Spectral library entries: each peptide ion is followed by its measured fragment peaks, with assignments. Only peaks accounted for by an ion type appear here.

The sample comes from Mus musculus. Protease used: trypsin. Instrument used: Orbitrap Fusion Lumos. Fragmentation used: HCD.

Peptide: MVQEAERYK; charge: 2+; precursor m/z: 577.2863
BEGIN PEAKS
129.1022 : 5.8 = y1-H2O
147.1132 : 4.6 = y1
203.1211 : 95.6 = a2
228.1340 : 6.9 = internal VQ
230.1114 : 3.3 = internal QE-CO
231.1160 : 26.5 = b2
258.1089 : 9.0 = internal QE
310.1767 : 3.6 = y2
359.1768 : 13.4 = b3
453.2269 : 36.9 = y7-H2O²⁺
453.7213 : 55.3 = y7-NH3²⁺
462.2321 : 32.2 = y7²⁺
466.2770 : 8.4 = y3
511.7679 : 24.3 = y8²⁺
568.7789 : 6.0 = precursor-NH3²⁺
595.3234 : 13.6 = y4
666.3567 : 34.7 = y5
795.3982 : 53.5 = y6
844.3988 : 6.0 = b7
905.4437 : 11.5 = y7-H2O
906.4298 : 21.4 = y7-NH3
923.4578 : 100.0 = y7
END PEAKS
Match confidence: firm, 99%

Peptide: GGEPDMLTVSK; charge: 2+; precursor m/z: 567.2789
BEGIN PEAKS
129.1026 : 14.4 = y1-H2O
130.0862 : 9.0 = y1-NH3
147.1126 : 28.5 = y1
234.1455 : 25.1 = y2
244.0930 : 19.4 = b3
434.2653 : 17.2 = y4
445.7368 : 100.0 = y8²⁺
547.3474 : 12.6 = y5
558.2668 : 14.0 = precursor-H2O²⁺
678.3779 : 23.2 = y6
793.4120 : 27.7 = y7
890.4606 : 90.3 = y8
END PEAKS
Match confidence: firm, 99%

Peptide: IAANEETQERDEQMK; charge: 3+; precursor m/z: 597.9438
BEGIN PEAKS
129.1023 : 15.4 = y1-H2O
130.0859 : 6.5 = y1-NH3
147.1131 : 18.1 = y1
157.1337 : 34.9 = a2
185.1286 : 38.1 = b2
186.0873 : 4.8 = internal AN
278.1529 : 9.2 = y2
535.2515 : 6.1 = y4
582.7709 : 9.9 = y9²⁺
647.2853 : 14.0 = y10²⁺
702.8001 : 4.9 = y11-H2O²⁺
711.8122 : 19.3 = y11²⁺
760.3286 : 7.4 = y12-NH3²⁺
768.8361 : 40.2 = y12²⁺
795.8401 : 13.6 = y13-NH3²⁺
804.3528 : 100.0 = y13²⁺
831.3644 : 9.9 = y14-NH3²⁺
839.8712 : 86.4 = y14²⁺
1164.5483 : 4.5 = y9
END PEAKS
Match confidence: firm, 99%

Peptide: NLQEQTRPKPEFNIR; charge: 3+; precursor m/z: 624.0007
BEGIN PEAKS
175.1196 : 6.6 = y1
200.1391 : 49.8 = a2
226.1551 : 5.0 = internal PK
228.1338 : 11.0 = b2
356.1933 : 6.7 = b3
548.2923 : 5.3 = b9²⁺
549.3165 : 4.4 = y4
585.9885 : 10.9 = y14³⁺
618.3299 : 11.6 = precursor-NH3³⁺
629.3585 : 5.0 = y10²⁺
629.8589 : 6.5 = y10²⁺ 13C
684.8773 : 4.3 = y11-NH3²⁺
693.3911 : 18.5 = y11²⁺
748.9011 : 7.7 = y12-H2O²⁺
749.3936 : 9.5 = y12-NH3²⁺
757.9073 : 55.1 = y12²⁺
775.4095 : 12.6 = y6
812.9344 : 9.1 = y13-H2O²⁺
813.4256 : 20.8 = y13-NH3²⁺
821.9363 : 100.0 = y13²⁺
878.4779 : 7.8 = y14²⁺
1000.5651 : 5.6 = y8
END PEAKS
Match confidence: firm, 99%

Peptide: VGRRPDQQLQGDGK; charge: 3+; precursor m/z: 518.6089
BEGIN PEAKS
129.1019 : 15.1 = a2
130.0865 : 3.8 = y1-NH3
147.1128 : 6.5 = y1
186.1236 : 4.9 = y2-H2O
204.1341 : 46.8 = y2
235.1533 : 3.7 = b4²⁺
341.1925 : 23.3 = b6²⁺
469.2523 : 6.2 = b8²⁺
512.6037 : 16.0 = precursor-H2O³⁺
525.7899 : 8.0 = b9²⁺
589.8258 : 8.6 = b10²⁺
618.3279 : 10.8 = b11²⁺
667.3402 : 4.2 = b12-NH3²⁺
675.8458 : 100.0 = b12²⁺
681.3761 : 6.3 = b6
704.3552 : 19.3 = b13²⁺
856.4169 : 6.4 = y8-NH3
873.4523 : 5.6 = y8
END PEAKS
Match confidence: firm, 99%